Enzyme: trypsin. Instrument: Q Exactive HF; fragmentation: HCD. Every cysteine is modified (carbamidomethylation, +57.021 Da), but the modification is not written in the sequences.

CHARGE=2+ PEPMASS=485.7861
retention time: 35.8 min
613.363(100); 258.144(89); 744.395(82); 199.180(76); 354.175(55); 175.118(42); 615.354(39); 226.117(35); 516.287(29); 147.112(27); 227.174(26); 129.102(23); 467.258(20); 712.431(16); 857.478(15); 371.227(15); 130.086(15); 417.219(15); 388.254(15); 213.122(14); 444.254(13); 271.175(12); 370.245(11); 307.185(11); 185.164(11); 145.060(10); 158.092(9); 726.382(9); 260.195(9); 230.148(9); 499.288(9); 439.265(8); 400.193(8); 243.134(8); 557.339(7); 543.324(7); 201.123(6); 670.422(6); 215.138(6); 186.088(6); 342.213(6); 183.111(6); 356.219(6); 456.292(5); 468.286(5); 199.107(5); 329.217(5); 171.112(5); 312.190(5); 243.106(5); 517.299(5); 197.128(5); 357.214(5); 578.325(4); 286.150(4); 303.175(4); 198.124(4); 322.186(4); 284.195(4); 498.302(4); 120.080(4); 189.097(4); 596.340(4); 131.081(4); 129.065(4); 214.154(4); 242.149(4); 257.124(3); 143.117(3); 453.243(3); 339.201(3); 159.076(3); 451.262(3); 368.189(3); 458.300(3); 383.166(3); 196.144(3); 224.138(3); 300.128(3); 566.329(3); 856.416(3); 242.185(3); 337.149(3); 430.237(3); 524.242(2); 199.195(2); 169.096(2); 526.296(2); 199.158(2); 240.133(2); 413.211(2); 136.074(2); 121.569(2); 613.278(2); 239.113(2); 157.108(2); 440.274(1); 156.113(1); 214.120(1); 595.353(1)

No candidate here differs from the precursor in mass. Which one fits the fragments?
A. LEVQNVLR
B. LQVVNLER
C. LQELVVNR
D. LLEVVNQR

LLEVVNQR, listed as D. Looking at matched b and y ions, we get 3 for A, 3 for B, 3 for C and 9 for D.

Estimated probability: 0.99
Annotated peaks: 157.11 [y1-H2O] | 158.09 [y1-NH3] | 175.12 [y1] | 199.18 [a2] | 227.17 [b2] | 286.15 [y2-NH3] | 303.18 [y2] | 356.22 [b3] | 400.19 [y3-NH3] | 417.22 [y3] | 516.29 [y4] | 615.35 [y5] | 726.38 [y6-H2O] | 744.40 [y6] | 857.48 [y7]